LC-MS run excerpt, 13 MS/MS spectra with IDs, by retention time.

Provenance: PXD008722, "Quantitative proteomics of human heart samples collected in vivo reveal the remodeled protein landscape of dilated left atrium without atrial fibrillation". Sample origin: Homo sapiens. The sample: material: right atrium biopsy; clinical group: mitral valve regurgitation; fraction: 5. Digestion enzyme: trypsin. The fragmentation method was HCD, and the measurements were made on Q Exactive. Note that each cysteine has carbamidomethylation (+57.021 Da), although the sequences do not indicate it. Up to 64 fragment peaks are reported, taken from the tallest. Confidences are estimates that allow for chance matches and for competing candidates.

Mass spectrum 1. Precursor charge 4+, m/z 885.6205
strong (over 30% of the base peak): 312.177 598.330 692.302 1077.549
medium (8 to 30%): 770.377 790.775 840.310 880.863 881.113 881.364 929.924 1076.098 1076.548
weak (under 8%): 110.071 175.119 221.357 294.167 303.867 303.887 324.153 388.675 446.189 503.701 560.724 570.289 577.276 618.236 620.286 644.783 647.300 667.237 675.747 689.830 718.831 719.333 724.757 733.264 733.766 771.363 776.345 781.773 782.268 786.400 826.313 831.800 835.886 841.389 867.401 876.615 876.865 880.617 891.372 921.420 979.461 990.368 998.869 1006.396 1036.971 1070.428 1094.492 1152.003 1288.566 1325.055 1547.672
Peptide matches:
1) HRSHEEDDNDDDDVSTEYGHQAHRHQDHR with an M+2 precursor: 99%
Chemical formula: C140H201N53O57 | Theoretical neutral mass: 3536.4459 Da | From protein: Sarcoplasmic reticulum histidine-rich calcium-binding protein (HRC, P23327) | Protein's organism: Homo sapiens | Neutral mass: 3538.453 Da (M+2 peak) | Residues whose order the peaks leave open: H1-R2, S3-E5, S15-T16, G19-D27
Peak assignments: {"y(1)": 175.119, "y(2)": 312.177, "y(11)++": 689.830, "y(12)++": 771.363, "y(13)++": 835.886, "y(15)++": 929.924, "y(15)+++": 620.286, "y(16)++": 979.461, "y(17)++": 1036.971, "y(18)++": 1094.492, "y(19)++": 1152.003, "b(2)": 294.167, "b(5)": 647.300, "b(5)++": 324.153, "b(6)": 776.345, "b(6)++": 388.675, "b(7)": 891.372, "b(7)++": 446.189, "b(8)": 1006.396, "b(8)++": 503.701, "b(9)++": 560.724, "b(10)++": 618.236, "b(11)++": 675.747, "b(12)++": 733.264, "b(13)++": 790.775, "b(14)++": 840.310, "b(17)++": 998.869, "b(27)+++": 1076.098, "y(15)-NH3++": 921.420, "b(11)-NH3++": 667.237, "b(12)-NH3++": 724.757, "b(13)-H2O++": 781.773, "b(13)-NH3++": 782.268, "b(14)-NH3++": 831.800, "precursor-H2O++++": 880.617, "precursor-NH3++++": 880.863, "immonium H": 110.071, "b(12)++ M+1": 733.766, "precursor-NH3++++ M+1": 881.113, "precursor-NH3++++ M+2": 881.364}

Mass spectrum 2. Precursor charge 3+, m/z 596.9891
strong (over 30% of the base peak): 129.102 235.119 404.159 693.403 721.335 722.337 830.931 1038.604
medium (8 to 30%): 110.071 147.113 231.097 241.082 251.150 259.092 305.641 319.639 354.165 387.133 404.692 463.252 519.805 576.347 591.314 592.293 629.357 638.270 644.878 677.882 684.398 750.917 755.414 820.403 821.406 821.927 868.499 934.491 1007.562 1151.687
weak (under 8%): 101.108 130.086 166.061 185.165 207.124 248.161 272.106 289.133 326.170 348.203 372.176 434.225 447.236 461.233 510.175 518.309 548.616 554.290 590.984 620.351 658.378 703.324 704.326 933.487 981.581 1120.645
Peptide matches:
1) KCDPHIGLLHR[+28.0313]GTEK: 85%
Chemical formula: C77H129N25O22S | Theoretical neutral mass: 1787.9465 Da | From protein: NADH dehydrogenase [ubiquinone] iron-sulfur protein 2, mitochondrial (NDUFS2, O75306) | Protein's organism: Homo sapiens | Neutral mass: 1787.945 Da | Residues whose order the peaks leave open: H10-R11, G12-E14
Peak assignments: {"y(1)": 147.113, "y(4)": 434.225, "y(6)": 755.414, "y(7)": 868.499, "y(8)": 981.581, "y(9)": 1038.604, "y(9)++": 519.805, "y(10)": 1151.687, "y(10)++": 576.347, "y(11)++": 644.878, "y(12)++": 693.403, "y(13)++": 750.917, "y(14)++": 830.931, "y(14)+++": 554.290, "b(2)": 289.133, "b(3)": 404.159, "b(5)": 638.270, "b(5)++": 319.639, "b(7)++": 404.692, "b(8)++": 461.233, "b(14)++": 821.927, "y(1)-H2O": 129.102, "y(1)-NH3": 130.086, "y(12)-H2O++": 684.398, "b(2)-NH3": 272.106, "b(3)-NH3": 387.133, "a(1)": 101.108, "precursor-H2O+++": 590.984, "precursor-NH3+++": 591.314, "PH-CO internal": 207.124, "TE internal": 231.097, "PH internal": 235.119, "HI internal": 251.150, "PHI internal": 348.203, "CDPH internal": 510.175, "PHIGL internal": 518.309, "immonium H": 110.071}

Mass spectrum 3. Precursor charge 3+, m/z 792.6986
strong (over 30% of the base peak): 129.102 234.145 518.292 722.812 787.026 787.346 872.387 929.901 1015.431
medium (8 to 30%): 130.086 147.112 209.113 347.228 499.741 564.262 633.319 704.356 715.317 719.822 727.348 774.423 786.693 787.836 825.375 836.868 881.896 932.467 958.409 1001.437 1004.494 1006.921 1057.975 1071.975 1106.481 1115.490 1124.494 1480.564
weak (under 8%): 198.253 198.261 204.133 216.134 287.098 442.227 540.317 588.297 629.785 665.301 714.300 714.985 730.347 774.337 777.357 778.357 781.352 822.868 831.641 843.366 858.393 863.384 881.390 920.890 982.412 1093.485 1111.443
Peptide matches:
1) RQAQQDRDEMADEVAN[+0.9840]GNLSK: 99%
Chemical formula: C93H154N32O39S | Theoretical neutral mass: 2375.0772 Da | From protein: Myosin-14 (MYH14, Q7Z406) | Protein's organism: Homo sapiens | Neutral mass: 2375.074 Da | Residues whose order the peaks leave open: R1-D6, E13-V14
Peak assignments: {"y(1)": 147.112, "y(2)": 234.145, "y(3)": 347.228, "y(5)": 518.292, "y(6)": 633.319, "y(7)": 704.356, "y(9)": 932.467, "y(15)++": 825.375, "b(6)": 727.348, "b(7)++": 442.227, "b(8)++": 499.741, "b(9)++": 564.262, "b(10)++": 629.785, "b(11)++": 665.301, "b(12)++": 722.812, "b(14)++": 836.868, "b(15)++": 872.387, "b(16)++": 929.901, "b(17)++": 958.409, "b(18)++": 1015.431, "b(19)++": 1071.975, "b(20)++": 1115.490, "y(1)-H2O": 129.102, "y(1)-NH3": 130.086, "y(2)-H2O": 216.134, "b(12)-NH3++": 714.300, "b(15)-H2O++": 863.384, "b(16)-H2O++": 920.890, "b(18)-NH3++": 1006.921, "b(20)-H2O++": 1106.481, "precursor-H2O+++": 786.693, "precursor-NH3+++": 787.026, "N[+0.9840]GN internal": 287.098}

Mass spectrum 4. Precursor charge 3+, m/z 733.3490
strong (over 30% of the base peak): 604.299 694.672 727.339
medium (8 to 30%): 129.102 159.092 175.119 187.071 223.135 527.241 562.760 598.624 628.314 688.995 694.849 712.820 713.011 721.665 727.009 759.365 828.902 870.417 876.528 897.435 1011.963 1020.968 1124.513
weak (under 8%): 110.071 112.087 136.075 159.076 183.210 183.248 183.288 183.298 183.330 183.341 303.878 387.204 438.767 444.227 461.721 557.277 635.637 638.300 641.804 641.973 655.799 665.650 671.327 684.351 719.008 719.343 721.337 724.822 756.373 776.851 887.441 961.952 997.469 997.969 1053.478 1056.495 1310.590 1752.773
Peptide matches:
1) DAAEHRELMAWNQAENRR with an M+1 precursor: 99%
Chemical formula: C90H141N33O30S | Theoretical neutral mass: 2196.0243 Da | From protein: Small ribosomal subunit protein mS26 (MRPS26, Q9BYN8) | Protein's organism: Homo sapiens | Neutral mass: 2197.025 Da (M+1 peak) | Residues whose order the peaks leave open: A3-R6, A14-E15, N16-R17
Peak assignments: {"y(1)": 175.119, "y(3)++": 223.135, "y(6)++": 387.204, "y(7)": 887.441, "y(7)++": 444.227, "y(10)++": 638.300, "y(11)++": 694.849, "y(12)++": 759.365, "y(17)+++": 694.672, "b(2)": 187.071, "b(8)++": 461.721, "b(9)": 1053.478, "b(9)++": 527.241, "b(10)": 1124.513, "b(10)++": 562.760, "b(11)": 1310.590, "b(11)++": 655.799, "b(12)++": 712.820, "b(13)++": 776.851, "b(15)": 1752.773, "b(17)++": 1011.963, "y(4)-NH3": 557.277, "y(5)-NH3": 628.314, "y(6)-NH3": 756.373, "y(7)-NH3": 870.417, "y(8)-NH3": 1056.495, "y(13)-NH3++": 828.902, "y(14)-NH3++": 897.435, "y(15)-NH3++": 961.952, "y(16)-NH3++": 997.469, "a(2)": 159.076, "precursor-H2O+++": 727.009, "precursor-NH3+++": 727.339, "immonium H": 110.071, "immonium R-NH3": 112.087, "immonium W": 159.092, "y(16)-NH3++ M+1": 997.969}

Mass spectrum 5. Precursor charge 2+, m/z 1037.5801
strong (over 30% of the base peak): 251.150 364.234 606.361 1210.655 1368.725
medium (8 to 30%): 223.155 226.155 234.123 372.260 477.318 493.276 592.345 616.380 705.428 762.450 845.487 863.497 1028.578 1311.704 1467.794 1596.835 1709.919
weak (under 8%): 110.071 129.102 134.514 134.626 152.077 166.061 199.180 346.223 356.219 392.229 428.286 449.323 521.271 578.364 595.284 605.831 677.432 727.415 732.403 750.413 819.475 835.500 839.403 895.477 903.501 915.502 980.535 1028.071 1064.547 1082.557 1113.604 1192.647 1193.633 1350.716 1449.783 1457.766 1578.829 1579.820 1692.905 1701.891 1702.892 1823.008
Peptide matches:
1) LHIIEVGTPPTGNQPFPKK with an M+1 precursor: 99%
Chemical formula: C96H153N25O26 | Theoretical neutral mass: 2072.1419 Da | From protein: Clathrin heavy chain 1 (CLTC, Q00610) | Protein's organism: Homo sapiens | Neutral mass: 2073.146 Da (M+1 peak) | Residues whose order the peaks leave open: P10-T11, G12-Q14, P15-F16, P17-K19
Peak assignments: {"y(3)": 372.260, "y(5)": 616.380, "y(8)": 915.502, "y(10)": 1113.604, "y(11)": 1210.655, "y(11)++": 605.831, "y(12)": 1311.704, "y(13)": 1368.725, "y(14)": 1467.794, "y(15)": 1596.835, "y(16)": 1709.919, "y(17)": 1823.008, "y(18)++": 980.535, "b(2)": 251.150, "b(3)": 364.234, "b(4)": 477.318, "b(5)": 606.361, "b(6)": 705.428, "b(7)": 762.450, "b(8)": 863.497, "b(14)": 1457.766, "b(16)": 1701.891, "y(1)-H2O": 129.102, "y(6)-NH3": 727.415, "y(11)-H2O": 1192.647, "y(11)-NH3": 1193.633, "y(13)-H2O": 1350.716, "y(14)-H2O": 1449.783, "y(15)-H2O": 1578.829, "y(15)-NH3": 1579.820, "y(16)-NH3": 1692.905, "b(3)-H2O": 346.223, "b(8)-H2O": 845.487, "a(2)": 223.155, "a(4)": 449.323, "a(5)": 578.364, "a(6)": 677.432, "a(8)": 835.500, "precursor-H2O++": 1028.071, "PK internal": 226.155, "IIE internal": 356.219, "HIIE internal": 493.276, "PPTGNQ internal": 595.284, "immonium H": 110.071, "precursor-H2O++ M+1": 1028.578, "b(16) M+1": 1702.892}

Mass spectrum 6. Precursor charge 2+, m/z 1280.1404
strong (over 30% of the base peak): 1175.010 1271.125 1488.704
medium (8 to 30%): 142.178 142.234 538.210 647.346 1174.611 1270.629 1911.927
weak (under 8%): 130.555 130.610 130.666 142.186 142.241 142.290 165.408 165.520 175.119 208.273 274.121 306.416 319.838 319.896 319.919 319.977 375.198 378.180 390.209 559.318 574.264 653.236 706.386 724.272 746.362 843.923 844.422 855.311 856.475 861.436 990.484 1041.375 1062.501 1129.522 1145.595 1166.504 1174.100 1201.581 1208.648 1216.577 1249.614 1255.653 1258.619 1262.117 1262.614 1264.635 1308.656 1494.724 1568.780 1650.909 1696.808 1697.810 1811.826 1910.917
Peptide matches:
1) SLGAWNLENLRSPEEVDKESQR with an M+2 precursor: 85%
Chemical formula: C108H173N33O39 | Theoretical neutral mass: 2556.2568 Da | From protein: Nestin (NES, P48681) | Protein's organism: Homo sapiens | Neutral mass: 2558.266 Da (M+2 peak) | Residues whose order the peaks leave open: S1-E8, N9-S12, P13-E14, V16-D17, K18-E19, S20-Q21
Peak assignments: {"y(1)": 175.119, "y(3)": 390.209, "y(5)": 647.346, "y(7)": 861.436, "y(8)": 990.484, "y(10)": 1216.577, "y(14)++": 843.923, "b(17)": 1910.917, "y(7)-NH3": 844.422, "y(16)-NH3": 1911.927, "precursor-NH3++": 1270.629, "precursor-NH3++ M+1": 1271.125}

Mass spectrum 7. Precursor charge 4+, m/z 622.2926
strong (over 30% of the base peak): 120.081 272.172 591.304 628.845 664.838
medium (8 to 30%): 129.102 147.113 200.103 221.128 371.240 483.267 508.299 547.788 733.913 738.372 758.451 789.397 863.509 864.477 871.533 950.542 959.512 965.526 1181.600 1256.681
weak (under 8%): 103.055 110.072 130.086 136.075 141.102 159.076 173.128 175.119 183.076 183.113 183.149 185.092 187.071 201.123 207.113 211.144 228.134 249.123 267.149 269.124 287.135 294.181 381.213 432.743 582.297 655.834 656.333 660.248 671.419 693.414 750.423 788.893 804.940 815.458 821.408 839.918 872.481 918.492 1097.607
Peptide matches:
1) INDDDSFTTFFSETGNGKHVPR with an M+2 precursor: 99%
Chemical formula: C108H158N30O38 | Theoretical neutral mass: 2483.1353 Da | From protein: Tubulin alpha-8 chain (TUBA8, Q9NY65) | Protein's organism: Homo sapiens | Neutral mass: 2485.141 Da (M+2 peak) | Residues whose order the peaks leave open: I1-N2, D3-S6, F7-T8, G15-N16, G17-K18
Peak assignments: {"y(1)": 175.119, "y(2)": 272.172, "y(3)": 371.240, "y(4)": 508.299, "y(6)": 693.414, "y(8)": 864.477, "y(8)++": 432.743, "y(9)": 965.526, "y(9)++": 483.267, "y(10)++": 547.788, "y(11)": 1181.600, "y(11)++": 591.304, "y(12)++": 664.838, "y(13)++": 738.372, "y(14)++": 788.893, "b(2)": 228.134, "b(6)": 660.248, "y(11)-H2O++": 582.297, "y(12)-H2O++": 655.834, "TG internal": 159.076, "FT-CO internal": 221.128, "FT internal": 249.123, "immonium H": 110.072, "immonium F": 120.081, "y(12)-H2O++ M+1": 656.333, "y(14)++ M+1": 789.397}

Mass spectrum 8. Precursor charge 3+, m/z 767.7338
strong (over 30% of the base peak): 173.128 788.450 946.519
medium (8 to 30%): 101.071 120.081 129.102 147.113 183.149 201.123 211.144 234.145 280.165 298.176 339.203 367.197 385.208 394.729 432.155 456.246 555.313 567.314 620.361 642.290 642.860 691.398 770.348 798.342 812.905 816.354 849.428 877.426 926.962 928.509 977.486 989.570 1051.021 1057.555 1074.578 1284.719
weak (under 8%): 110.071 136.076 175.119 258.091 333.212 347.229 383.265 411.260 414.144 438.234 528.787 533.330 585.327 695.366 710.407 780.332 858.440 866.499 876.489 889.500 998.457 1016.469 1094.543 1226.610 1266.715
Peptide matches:
1) ISPLSSPCSSPLQGTPASSLVSK with an M+1 precursor: 99%
Chemical formula: C98H166N26O35S | Theoretical neutral mass: 2299.1730 Da | From protein: cGMP-inhibited 3',5'-cyclic phosphodiesterase 3A (PDE3A, Q14432) | Protein's organism: Homo sapiens | Neutral mass: 2300.180 Da (M+1 peak) | Residues whose order the peaks leave open: I1-S2, P7-S10, P11-L12, S19-L20
Peak assignments: {"y(1)": 147.113, "y(2)": 234.145, "y(3)": 333.212, "y(5)": 533.330, "y(6)": 620.361, "y(7)": 691.398, "y(8)": 788.450, "y(8)++": 394.729, "y(9)": 889.500, "y(10)": 946.519, "y(11)": 1074.578, "y(13)": 1284.719, "y(13)++": 642.860, "y(17)++": 858.440, "b(2)": 201.123, "b(3)": 298.176, "b(4)": 411.260, "b(6)": 585.327, "b(10)": 1016.469, "b(12)": 1226.610, "y(1)-H2O": 129.102, "y(10)-H2O": 928.509, "y(11)-NH3": 1057.555, "y(11)-H2O++": 528.787, "y(13)-H2O": 1266.715, "y(17)-H2O++": 849.428, "b(3)-H2O": 280.165, "b(6)-H2O": 567.314, "b(10)-H2O": 998.457, "a(2)": 173.128, "a(4)": 383.265, "PL-CO internal": 183.149, "PL internal": 211.144, "PC internal": 258.091, "PLQ internal": 339.203, "SPLS internal": 385.208, "SSPC internal": 432.155, "PASSL internal": 456.246, "PASSLV internal": 555.313, "PLSSPC internal": 642.290, "immonium Q": 101.071}

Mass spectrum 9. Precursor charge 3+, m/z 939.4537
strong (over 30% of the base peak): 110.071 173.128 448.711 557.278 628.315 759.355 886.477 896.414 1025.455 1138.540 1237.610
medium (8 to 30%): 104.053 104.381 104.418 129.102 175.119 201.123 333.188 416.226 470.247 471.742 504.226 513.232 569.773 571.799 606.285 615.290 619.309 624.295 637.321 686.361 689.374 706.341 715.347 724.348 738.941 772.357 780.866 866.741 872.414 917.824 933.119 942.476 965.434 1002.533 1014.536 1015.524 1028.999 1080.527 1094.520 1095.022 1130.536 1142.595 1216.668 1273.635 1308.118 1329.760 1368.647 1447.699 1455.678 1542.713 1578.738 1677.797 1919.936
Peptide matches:
1) SIPLRGFDQQMSSMVIEHMASHGTR with an M+1 precursor: 99%
Chemical formula: C118H191N37O37S3 | Theoretical neutral mass: 2814.3364 Da | From protein: Thioredoxin reductase 2, mitochondrial (TXNRD2, Q9NNW7) | Protein's organism: Homo sapiens | Neutral mass: 2815.339 Da (M+1 peak) | Residues whose order the peaks leave open: S1-I2, P3-D8, G23-T24
Peak assignments: {"y(1)": 175.119, "y(3)": 333.188, "y(4)": 470.247, "y(5)": 557.278, "y(6)": 628.315, "y(7)": 759.355, "y(8)": 896.414, "y(8)++": 448.711, "y(9)": 1025.455, "y(9)++": 513.232, "y(10)": 1138.540, "y(10)++": 569.773, "y(11)": 1237.610, "y(11)++": 619.309, "y(12)": 1368.647, "y(13)": 1455.678, "y(14)": 1542.713, "y(17)++": 965.434, "y(23)++": 1308.118, "y(23)+++": 872.414, "b(2)": 201.123, "b(8)": 886.477, "b(9)": 1014.536, "b(10)": 1142.595, "b(10)++": 571.799, "b(11)": 1273.635, "b(11)++": 637.321, "b(13)": 1447.699, "b(13)++": 724.348, "b(14)": 1578.738, "b(15)": 1677.797, "b(17)": 1919.936, "b(18)++": 1028.999, "b(19)++": 1094.520, "y(9)-H2O++": 504.226, "b(13)-H2O++": 715.347, "b(14)-H2O++": 780.866, "a(2)": 173.128, "precursor-H2O+++": 933.119, "PLRGFD internal": 686.361, "immonium M": 104.053, "immonium H": 110.071, "b(19)++ M+1": 1095.022}

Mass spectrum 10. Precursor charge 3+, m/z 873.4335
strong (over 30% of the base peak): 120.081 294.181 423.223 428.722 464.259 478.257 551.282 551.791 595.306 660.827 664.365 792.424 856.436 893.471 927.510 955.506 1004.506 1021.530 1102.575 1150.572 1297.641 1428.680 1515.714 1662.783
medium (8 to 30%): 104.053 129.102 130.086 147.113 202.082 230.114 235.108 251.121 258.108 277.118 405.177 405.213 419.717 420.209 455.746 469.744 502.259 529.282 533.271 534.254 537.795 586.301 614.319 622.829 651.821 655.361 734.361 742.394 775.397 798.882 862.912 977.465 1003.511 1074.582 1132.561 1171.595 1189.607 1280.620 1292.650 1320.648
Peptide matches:
1) KRAGGANSNVFSMFEQTQIQEFK with an M+1 precursor: 99%
Chemical formula: C114H177N33O36S | Theoretical neutral mass: 2616.2755 Da | From protein: Myosin regulatory light chain 2, ventricular/cardiac muscle isoform (MYL2, P10916) | Protein's organism: Homo sapiens | Neutral mass: 2617.279 Da (M+1 peak) | Residues whose order the peaks leave open: K1-N7
Peak assignments: {"y(1)": 147.113, "y(2)": 294.181, "y(3)": 423.223, "y(4)": 551.282, "y(5)": 664.365, "y(6)": 792.424, "y(7)": 893.471, "y(8)": 1021.530, "y(9)": 1150.572, "y(10)": 1297.641, "y(11)": 1428.680, "y(12)": 1515.714, "y(13)": 1662.783, "b(7)": 655.361, "b(8)": 742.394, "b(9)": 856.436, "b(9)++": 428.722, "b(10)": 955.506, "b(10)++": 478.257, "b(11)": 1102.575, "b(11)++": 551.791, "b(12)": 1189.607, "b(12)++": 595.306, "b(13)": 1320.648, "b(13)++": 660.827, "b(14)++": 734.361, "b(15)++": 798.882, "b(16)++": 862.912, "b(18)++": 977.465, "y(1)-H2O": 129.102, "y(1)-NH3": 130.086, "y(3)-H2O": 405.213, "y(4)-H2O": 533.271, "y(4)-NH3": 534.254, "y(6)-NH3": 775.397, "y(8)-H2O": 1003.511, "y(8)-NH3": 1004.506, "y(8)-H2O++": 502.259, "y(9)-H2O": 1132.561, "y(10)-NH3": 1280.620, "b(9)-H2O++": 419.717, "b(9)-NH3++": 420.209, "b(10)-NH3++": 469.744, "b(12)-H2O": 1171.595, "b(12)-H2O++": 586.301, "b(13)-H2O++": 651.821, "a(10)": 927.510, "a(11)": 1074.582, "a(13)": 1292.650, "NS internal": 202.082, "QT internal": 230.114, "FS internal": 235.108, "EQ internal": 258.108, "FE internal": 277.118, "FEQ internal": 405.177, "immonium M": 104.053, "immonium F": 120.081}

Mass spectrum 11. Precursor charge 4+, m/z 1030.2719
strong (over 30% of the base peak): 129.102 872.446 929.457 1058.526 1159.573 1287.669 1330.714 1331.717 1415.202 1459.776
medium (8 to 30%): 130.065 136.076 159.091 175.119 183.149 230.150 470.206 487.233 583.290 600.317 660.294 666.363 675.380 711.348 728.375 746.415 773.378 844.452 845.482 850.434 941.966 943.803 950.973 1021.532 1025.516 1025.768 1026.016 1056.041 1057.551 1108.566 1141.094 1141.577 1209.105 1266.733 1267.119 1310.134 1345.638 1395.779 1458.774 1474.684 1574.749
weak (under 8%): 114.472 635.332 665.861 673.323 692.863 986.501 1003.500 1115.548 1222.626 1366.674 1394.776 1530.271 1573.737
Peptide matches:
1) SRETADLVWTKPLSDGGSPILGYVVECQKPGTAQWNR with an M+2 precursor: 99%
Chemical formula: C181H283N51O57S | Theoretical neutral mass: 4115.0535 Da | From protein: Titin (TTN, Q8WZ42) | Protein's organism: Homo sapiens | Neutral mass: 4117.058 Da (M+2 peak) | Residues whose order the peaks leave open: S1-D6, S14-D15, G16-S18, P19-I20, L21-G22, C27-Q28, P30-N36
Peak assignments: {"y(1)": 175.119, "y(8)": 929.457, "y(9)": 1057.551, "y(11)": 1345.638, "y(11)++": 673.323, "y(12)": 1474.684, "y(17)++": 1003.500, "y(19)++": 1108.566, "y(22)++": 1209.105, "y(24)++": 1310.134, "y(25)++": 1366.674, "y(26)++": 1415.202, "y(26)+++": 943.803, "y(27)+++": 986.501, "b(6)": 660.294, "b(7)": 773.378, "b(8)": 872.446, "b(9)": 1058.526, "b(10)": 1159.573, "b(11)": 1287.669, "b(12)++": 692.863, "b(15)++": 850.434, "b(18)++": 950.973, "b(20)++": 1056.041, "b(22)++": 1141.094, "b(23)++": 1222.626, "b(28)++": 1530.271, "b(11)-H2O++": 635.332, "b(18)-H2O++": 941.966, "a(8)": 844.452, "precursor-NH3++++": 1025.516, "TK internal": 230.150, "TAQW internal": 487.233, "immonium Y": 136.076, "immonium W": 159.091, "precursor-NH3++++ M+1": 1025.768, "precursor-NH3++++ M+2": 1026.016}

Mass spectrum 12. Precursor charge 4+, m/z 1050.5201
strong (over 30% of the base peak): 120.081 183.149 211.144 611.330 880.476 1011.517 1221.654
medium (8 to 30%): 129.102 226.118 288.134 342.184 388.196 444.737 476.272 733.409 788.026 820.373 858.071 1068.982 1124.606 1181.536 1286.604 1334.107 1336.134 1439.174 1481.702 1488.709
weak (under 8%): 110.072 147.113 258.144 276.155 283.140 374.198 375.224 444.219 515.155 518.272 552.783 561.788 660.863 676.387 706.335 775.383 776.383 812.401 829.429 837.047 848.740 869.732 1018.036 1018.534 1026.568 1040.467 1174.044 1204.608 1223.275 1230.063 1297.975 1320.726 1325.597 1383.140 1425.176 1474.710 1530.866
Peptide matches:
1) ASFPQGPIGGANRDISILQCHGDCDPLVPLMFGSLTVEK with an M+2 precursor: 90%
Chemical formula: C183H290N50O57S3 | Theoretical neutral mass: 4196.0493 Da | From protein: Acyl-protein thioesterase 1 (LYPLA1, O75608) | Protein's organism: Homo sapiens | Neutral mass: 4198.051 Da (M+2 peak) | Residues whose order the peaks leave open: A1-F3, P4-D25, P26-L27, S34-L35
Peak assignments: {"y(1)": 147.113, "y(2)": 276.155, "y(3)": 375.224, "y(4)": 476.272, "y(6)": 676.387, "y(7)": 733.409, "y(8)": 880.476, "y(9)": 1011.517, "y(10)": 1124.606, "y(11)": 1221.654, "y(11)++": 611.330, "y(12)": 1320.726, "y(12)++": 660.863, "y(14)": 1530.866, "y(36)+++": 1297.975, "b(25)++": 1334.107, "b(27)++": 1439.174, "b(28)++": 1488.709, "y(1)-H2O": 129.102, "y(2)-H2O": 258.144, "b(3)-H2O": 288.134, "b(16)-NH3++": 776.383, "b(25)-NH3++": 1325.597, "PI-CO internal": 183.149, "PI internal": 211.144, "PQ internal": 226.118, "PQG internal": 283.140, "PLM internal": 342.184, "immonium H": 110.072, "immonium F": 120.081}

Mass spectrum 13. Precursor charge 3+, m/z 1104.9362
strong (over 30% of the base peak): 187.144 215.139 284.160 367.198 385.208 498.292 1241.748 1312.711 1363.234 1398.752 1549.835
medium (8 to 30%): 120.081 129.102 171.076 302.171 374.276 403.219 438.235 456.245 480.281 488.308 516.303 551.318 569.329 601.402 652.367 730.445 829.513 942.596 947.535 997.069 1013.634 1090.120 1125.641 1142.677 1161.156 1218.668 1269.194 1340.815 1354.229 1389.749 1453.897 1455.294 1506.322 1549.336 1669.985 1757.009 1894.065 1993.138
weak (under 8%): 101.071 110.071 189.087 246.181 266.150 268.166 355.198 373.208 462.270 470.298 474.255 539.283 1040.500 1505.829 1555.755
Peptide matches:
1) TLSTIATSTDAASVVHSTDLVVEAIVENLKVK with an M+1 precursor: 99%
Chemical formula: C144H247N37O51 | Theoretical neutral mass: 3310.7872 Da | From protein: Hydroxyacyl-coenzyme A dehydrogenase, mitochondrial (HADH, Q16836) | Protein's organism: Homo sapiens | Neutral mass: 3311.787 Da (M+1 peak) | Residues whose order the peaks leave open: T1-L2, S13-V14, T18-D19, N28-L29, V31-K32
Peak assignments: {"y(2)": 246.181, "y(3)": 374.276, "y(5)": 601.402, "y(6)": 730.445, "y(7)": 829.513, "y(8)": 942.596, "y(9)": 1013.634, "y(10)": 1142.677, "y(11)": 1241.748, "y(12)": 1340.815, "y(13)": 1453.897, "y(15)": 1669.985, "y(16)": 1757.009, "y(17)": 1894.065, "y(17)++": 947.535, "y(18)": 1993.138, "y(18)++": 997.069, "y(20)++": 1090.120, "y(21)++": 1125.641, "y(22)++": 1161.156, "y(23)++": 1218.668, "y(24)++": 1269.194, "y(25)++": 1312.711, "y(26)++": 1363.234, "y(27)++": 1398.752, "y(28)++": 1455.294, "y(29)++": 1505.829, "y(30)++": 1549.336, "b(2)": 215.139, "b(3)": 302.171, "b(4)": 403.219, "b(5)": 516.303, "y(1)-H2O": 129.102, "y(26)-H2O++": 1354.229, "y(27)-H2O++": 1389.749, "b(3)-H2O": 284.160, "b(4)-H2O": 385.208, "b(5)-H2O": 498.292, "b(6)-H2O": 569.329, "a(2)": 187.144, "a(5)": 488.308, "ST-H2O internal": 171.076, "ST internal": 189.087, "STIA internal": 373.208, "IVEN internal": 456.245, "immonium H": 110.071, "y(29)++ M+1": 1506.322, "y(30)++ M+1": 1549.835}